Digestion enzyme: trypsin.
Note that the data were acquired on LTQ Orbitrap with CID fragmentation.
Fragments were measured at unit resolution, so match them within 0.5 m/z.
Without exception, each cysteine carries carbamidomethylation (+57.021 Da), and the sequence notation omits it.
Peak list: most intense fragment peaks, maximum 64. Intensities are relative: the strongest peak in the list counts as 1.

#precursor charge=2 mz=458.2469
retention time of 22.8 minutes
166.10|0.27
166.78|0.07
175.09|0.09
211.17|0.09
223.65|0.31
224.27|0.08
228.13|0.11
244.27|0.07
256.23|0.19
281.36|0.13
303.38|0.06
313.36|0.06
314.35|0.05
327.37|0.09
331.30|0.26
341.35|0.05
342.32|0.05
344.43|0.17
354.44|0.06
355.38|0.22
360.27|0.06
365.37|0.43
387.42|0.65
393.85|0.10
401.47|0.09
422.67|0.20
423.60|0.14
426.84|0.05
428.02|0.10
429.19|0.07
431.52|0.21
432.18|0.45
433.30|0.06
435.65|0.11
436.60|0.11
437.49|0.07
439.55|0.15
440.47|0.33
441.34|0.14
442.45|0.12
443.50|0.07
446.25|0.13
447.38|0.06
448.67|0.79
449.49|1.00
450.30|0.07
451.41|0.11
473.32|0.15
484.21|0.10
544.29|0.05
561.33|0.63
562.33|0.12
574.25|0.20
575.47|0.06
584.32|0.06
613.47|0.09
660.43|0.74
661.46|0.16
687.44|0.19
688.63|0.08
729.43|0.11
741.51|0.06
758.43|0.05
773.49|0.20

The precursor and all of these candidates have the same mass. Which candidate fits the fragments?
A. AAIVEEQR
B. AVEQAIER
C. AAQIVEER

Which one? A, AAIVEEQR. How many b and y ions does each candidate match? 14 for A, 5 for B and 6 for C.

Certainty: 0.99
Annotation: 449.49 prec-H2O²⁺, 660.43 y(5), 387.42 y(6)²⁺, 561.33 y(4), 432.18 y(3), 355.38 b(4), 773.49 y(6), 256.23 b(3), 661.46 y(5) M+1, 281.36 y(4)²⁺, 562.33 y(4) M+1, 228.13 a(3), 484.21 b(5), 613.47 b(6), 175.09 y(1), 303.38 y(2), 741.51 b(7), 433.30 y(3) M+1, 544.29 y(4)-NH3